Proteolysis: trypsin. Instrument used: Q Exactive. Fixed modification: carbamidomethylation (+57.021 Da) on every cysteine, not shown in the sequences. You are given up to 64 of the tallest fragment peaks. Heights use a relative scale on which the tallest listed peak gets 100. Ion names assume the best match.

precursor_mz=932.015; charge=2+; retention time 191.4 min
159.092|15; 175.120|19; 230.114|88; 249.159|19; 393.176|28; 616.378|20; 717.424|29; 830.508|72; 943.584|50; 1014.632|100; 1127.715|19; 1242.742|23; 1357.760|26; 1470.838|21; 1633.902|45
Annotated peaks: 175.120 = y1, 616.378 = y6, 717.424 = y7, 830.508 = y8, 943.584 = y9, 1014.632 = y10, 1127.715 = y11, 1242.742 = y12, 1357.760 = y13, 1470.838 = y14, 1633.902 = y15, 230.114 = b2, 393.176 = b3
Possible peptides:
1) TQYLDDIAILTGATVIR [0.99]
Elemental formula: C83H139N21O27 | Cleavages seen: 11 of 16 | Precursor neutral mass: 1862.015 Da